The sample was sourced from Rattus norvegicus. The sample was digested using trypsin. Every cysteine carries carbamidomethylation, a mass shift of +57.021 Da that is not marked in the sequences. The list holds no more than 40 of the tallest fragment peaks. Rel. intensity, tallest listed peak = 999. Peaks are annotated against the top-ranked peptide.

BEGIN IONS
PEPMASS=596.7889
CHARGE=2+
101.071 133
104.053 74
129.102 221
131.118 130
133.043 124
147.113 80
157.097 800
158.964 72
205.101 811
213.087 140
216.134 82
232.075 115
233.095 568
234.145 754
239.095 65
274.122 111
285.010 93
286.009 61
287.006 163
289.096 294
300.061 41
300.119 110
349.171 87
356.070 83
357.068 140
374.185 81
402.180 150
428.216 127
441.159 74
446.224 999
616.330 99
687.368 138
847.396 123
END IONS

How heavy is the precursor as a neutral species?
From (m/z − 1.00728) × 2 we get 1191.563 Da.

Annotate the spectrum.
147.113 = y1; 234.145 = y2; 349.171 = y3; 446.224 = y4; 616.330 = y6; 687.368 = y7; 847.396 = y8; 233.095 = b2; 129.102 = y1-18; 216.134 = y2-18; 428.216 = y4-18; 205.101 = a2; 213.087 = int PD; 232.075 = int CA; 274.122 = int LC; 289.096 = int CAG; 300.119 = int PDS; 402.180 = int LCAG; 104.053 = immonium M; 133.043 = immonium C(cam)

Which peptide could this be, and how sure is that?
1. TMLCAGIPDSK [99%]